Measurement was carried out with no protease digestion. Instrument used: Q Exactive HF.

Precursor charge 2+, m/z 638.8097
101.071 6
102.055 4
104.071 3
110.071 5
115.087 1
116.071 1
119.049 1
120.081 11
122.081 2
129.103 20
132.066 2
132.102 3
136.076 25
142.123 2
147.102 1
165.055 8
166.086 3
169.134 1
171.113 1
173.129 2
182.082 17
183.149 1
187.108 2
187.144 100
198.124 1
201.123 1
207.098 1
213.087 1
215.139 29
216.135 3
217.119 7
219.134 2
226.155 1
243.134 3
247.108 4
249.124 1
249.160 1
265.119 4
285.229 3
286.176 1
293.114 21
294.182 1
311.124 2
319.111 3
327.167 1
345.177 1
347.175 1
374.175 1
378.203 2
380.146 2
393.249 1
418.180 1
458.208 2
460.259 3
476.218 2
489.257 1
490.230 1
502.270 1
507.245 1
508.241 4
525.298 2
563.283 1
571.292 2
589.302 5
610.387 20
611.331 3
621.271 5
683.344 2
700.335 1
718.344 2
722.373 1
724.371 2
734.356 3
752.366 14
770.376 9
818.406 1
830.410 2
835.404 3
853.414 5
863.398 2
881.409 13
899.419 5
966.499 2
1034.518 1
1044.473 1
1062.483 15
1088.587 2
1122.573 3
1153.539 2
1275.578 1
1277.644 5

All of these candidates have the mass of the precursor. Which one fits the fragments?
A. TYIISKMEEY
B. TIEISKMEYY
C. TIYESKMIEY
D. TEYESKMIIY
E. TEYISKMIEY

C; TIYESKMIEY.

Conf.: 99%
Fragment matches: 102.055 is imm E, 136.076 is imm Y, 182.082 is y1, 187.144 is a2, 198.124 is internal-SK-H2O, 215.139 is b2, 216.135 is internal-SK, 243.134 is internal-IE, 293.114 is y2-H2O, 311.124 is y2, 327.167 is internal-ESK-H2O, 345.177 is internal-ESK, 347.175 is internal-SKM, 374.175 is internal-MIE, 378.203 is b3, 380.146 is internal-YES, 460.259 is internal-SKMI, 476.218 is internal-ESKM, 502.270 is internal-KMIE, 507.245 is b4, 508.241 is internal-YESK, 683.344 is y5, 722.373 is b6, 752.366 is y6-H2O, 770.376 is y6, 835.404 is b7-H2O, 853.414 is b7, 881.409 is y7-H2O, 899.419 is y7, 966.499 is b8, 1044.473 is y8-H2O, 1062.483 is y8